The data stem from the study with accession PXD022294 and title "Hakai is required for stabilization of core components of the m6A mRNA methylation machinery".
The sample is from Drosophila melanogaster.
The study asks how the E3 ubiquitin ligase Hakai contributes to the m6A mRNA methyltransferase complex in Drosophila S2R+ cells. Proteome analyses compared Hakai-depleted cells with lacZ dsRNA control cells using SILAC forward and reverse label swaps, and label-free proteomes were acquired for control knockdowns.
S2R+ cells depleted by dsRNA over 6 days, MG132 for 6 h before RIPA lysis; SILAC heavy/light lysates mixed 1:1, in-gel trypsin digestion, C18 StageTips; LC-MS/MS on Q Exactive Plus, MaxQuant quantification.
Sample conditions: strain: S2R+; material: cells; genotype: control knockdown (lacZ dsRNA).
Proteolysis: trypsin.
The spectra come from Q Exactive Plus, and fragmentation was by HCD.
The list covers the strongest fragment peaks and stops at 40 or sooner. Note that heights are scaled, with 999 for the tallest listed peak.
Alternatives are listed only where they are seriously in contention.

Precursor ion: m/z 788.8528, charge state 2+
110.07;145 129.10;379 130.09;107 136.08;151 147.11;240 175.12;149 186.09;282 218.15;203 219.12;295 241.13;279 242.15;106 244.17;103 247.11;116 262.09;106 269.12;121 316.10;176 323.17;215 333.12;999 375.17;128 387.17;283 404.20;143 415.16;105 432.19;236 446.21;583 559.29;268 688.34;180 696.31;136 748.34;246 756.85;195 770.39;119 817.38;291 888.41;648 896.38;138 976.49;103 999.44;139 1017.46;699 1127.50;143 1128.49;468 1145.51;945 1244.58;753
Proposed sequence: ANM[+15.9949]VQEAEEIC[+125.0477]AK 0.99
Modified residues: oxidation on M3 and N-ethylmaleimide on C11
Theoretical neutral mass: 1575.6909 Da
Cleavages seen: 11 of 12
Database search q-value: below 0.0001
Organism: Drosophila melanogaster
Measured neutral mass: 1575.691 Da
Order taken from the database: A1-N2
Interpreted peaks: 129.10 y1-H2O+, 130.09 y1-NH3+, 147.11 y1+, 186.09 b2+, 218.15 y2+, 219.12 int M[+15.9949]V-CO, 247.11 int M[+15.9949]V, 262.09 int NM[+15.9949], 269.12 b3-CH4SO+, 316.10 b3-NH3+, 333.12 b3+, 375.17 int M[+15.9949]VQ, 404.20 a4+, 415.16 b4-NH3+, 432.19 b4+, 446.21 y3+, 559.29 y4+, 688.34 y5+, 696.31 y11++, 756.85 precursor-CH4SO++, 817.38 y6+, 888.41 y7+, 999.44 y8-H2O+, 1017.46 y8+, 1127.50 y9-H2O+, 1128.49 y9-NH3+, 1145.51 y9+, 1244.58 y10+